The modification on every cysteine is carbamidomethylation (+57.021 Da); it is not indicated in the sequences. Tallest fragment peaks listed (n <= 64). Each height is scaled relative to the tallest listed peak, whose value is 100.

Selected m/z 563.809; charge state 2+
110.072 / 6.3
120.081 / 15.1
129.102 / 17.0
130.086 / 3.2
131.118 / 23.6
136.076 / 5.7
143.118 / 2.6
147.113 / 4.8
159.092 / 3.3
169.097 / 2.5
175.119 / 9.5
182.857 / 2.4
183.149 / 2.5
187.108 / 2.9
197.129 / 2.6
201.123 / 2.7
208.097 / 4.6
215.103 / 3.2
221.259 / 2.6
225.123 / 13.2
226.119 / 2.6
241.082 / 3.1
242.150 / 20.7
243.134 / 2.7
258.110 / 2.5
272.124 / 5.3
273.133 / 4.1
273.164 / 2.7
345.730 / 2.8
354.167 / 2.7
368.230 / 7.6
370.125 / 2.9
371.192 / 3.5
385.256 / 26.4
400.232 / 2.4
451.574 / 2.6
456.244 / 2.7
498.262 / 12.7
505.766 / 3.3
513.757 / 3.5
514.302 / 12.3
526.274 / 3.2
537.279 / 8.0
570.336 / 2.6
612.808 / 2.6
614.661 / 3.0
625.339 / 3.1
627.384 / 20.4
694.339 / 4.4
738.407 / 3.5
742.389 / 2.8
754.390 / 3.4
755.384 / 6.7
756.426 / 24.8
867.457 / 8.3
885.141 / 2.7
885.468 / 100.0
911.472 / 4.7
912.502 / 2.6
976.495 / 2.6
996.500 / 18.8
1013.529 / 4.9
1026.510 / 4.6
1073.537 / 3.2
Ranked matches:
  LQEELEPLR	0.99
PTMs: none | Molecular formula: C49H83N13O17 | Calculated mass: 1125.6030 Da | Explained intensity: 58% | Cleavages seen: 7 of 8 | Organism: Saccharomyces cerevisiae | Observed mass: 1125.603 Da
Peak labels: 175.119 y1 | 225.123 b2-NH3 | 242.150 b2 | 243.134 internal-EL | 258.110 internal-QE | 354.167 b3-NH3 | 368.230 y3-NH3 | 371.192 b3 | 385.256 y3 | 498.262 y8-H2O^2 | 514.302 y4 | 627.384 y5 | 756.426 y6 | 867.457 y7-H2O | 885.468 y7 | 996.500 y8-NH3 | 1013.529 y8

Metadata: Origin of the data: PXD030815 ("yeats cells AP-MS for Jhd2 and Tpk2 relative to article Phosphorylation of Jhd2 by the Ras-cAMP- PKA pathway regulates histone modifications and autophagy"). Organism: Saccharomyces cerevisiae. Sample conditions: material: affinity-purified protein complexes from cell lysate; medium: YPD rich medium; time: grown to OD600 1.0; extract: anti-FLAG or IgG bead affinity purification, on-bead trypsin digest. Digestion: trypsin. Run on Q Exactive HF, fragmented with HCD.